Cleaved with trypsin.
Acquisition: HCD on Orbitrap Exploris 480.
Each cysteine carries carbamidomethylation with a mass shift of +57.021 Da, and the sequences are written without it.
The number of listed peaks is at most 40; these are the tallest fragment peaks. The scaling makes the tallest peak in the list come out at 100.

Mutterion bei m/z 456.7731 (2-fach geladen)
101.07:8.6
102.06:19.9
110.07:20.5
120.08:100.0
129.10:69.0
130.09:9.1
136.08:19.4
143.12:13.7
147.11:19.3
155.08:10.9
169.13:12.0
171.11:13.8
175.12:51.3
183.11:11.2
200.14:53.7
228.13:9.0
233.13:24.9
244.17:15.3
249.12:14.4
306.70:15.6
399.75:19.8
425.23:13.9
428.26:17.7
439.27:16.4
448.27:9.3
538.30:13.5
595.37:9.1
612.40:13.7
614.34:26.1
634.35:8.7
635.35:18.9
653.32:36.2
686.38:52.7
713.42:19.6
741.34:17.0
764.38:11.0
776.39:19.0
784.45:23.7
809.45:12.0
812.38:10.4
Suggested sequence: KAVWGVPR, probability 99%
Formula: C43H69N13O9
Calculated mass: 911.5341 Da
Matched intensity: 21%
Precursor neutral mass: 911.532 Da
Order taken from the database: G5-P7
Peak annotations: 175.12 y1, 183.11 b2-NH3, 200.14 b2, 428.26 y4, 614.34 y5, 784.45 y7